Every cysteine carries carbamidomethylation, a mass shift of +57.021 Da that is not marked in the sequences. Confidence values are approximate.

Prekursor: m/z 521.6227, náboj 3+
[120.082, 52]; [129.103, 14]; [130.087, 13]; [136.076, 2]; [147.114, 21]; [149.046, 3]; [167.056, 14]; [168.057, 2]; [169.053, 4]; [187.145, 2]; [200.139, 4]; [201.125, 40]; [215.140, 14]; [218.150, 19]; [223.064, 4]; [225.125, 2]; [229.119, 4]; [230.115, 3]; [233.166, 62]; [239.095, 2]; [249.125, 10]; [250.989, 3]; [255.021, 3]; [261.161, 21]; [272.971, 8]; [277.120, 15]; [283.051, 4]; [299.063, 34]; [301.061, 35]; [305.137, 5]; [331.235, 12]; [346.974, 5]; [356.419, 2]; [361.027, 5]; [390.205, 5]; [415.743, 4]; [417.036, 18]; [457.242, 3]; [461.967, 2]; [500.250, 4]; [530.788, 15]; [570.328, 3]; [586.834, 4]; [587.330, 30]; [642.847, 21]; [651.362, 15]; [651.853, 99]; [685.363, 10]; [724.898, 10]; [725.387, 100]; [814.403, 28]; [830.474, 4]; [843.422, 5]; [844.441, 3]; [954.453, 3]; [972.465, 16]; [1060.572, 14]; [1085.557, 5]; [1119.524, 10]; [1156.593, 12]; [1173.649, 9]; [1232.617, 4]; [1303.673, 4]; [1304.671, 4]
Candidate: IFELTELRDN(deam)LAK [99%]
PTMs: deamidation on N10 | Monoisotopic mass: 1561.8352 Da | Precursor mass error: +7.1 ppm | Bond coverage: 8 of 12 | Protein's organism: Homo sapiens | Neutral mass: 1561.846 Da
Fragment matches: [(120.082, "imm(F)"), (129.103, "y1-H2O"), (130.087, "y1-NH3"), (147.114, "y1"), (187.145, "int(LT-CO)"), (200.139, "y2-H2O"), (201.125, "y2-NH3"), (215.140, "int(LT)"), (218.150, "y2"), (229.119, "int(N(deam)L)"), (233.166, "a2"), (249.125, "int(FE-CO)"), (261.161, "b2"), (277.120, "int(FE)"), (331.235, "y3"), (390.205, "b3"), (415.743, "y7++"), (500.250, "int(LRDN(deam))"), (530.788, "y9++"), (587.330, "y10++"), (642.847, "y11-H2O++"), (651.853, "y11++"), (725.387, "y12++"), (830.474, "y7"), (1060.572, "y9"), (1173.649, "y10"), (1232.617, "b10")]

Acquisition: This one is from Homo sapiens. Cleavage enzyme: trypsin. The fragmentation method was HCD.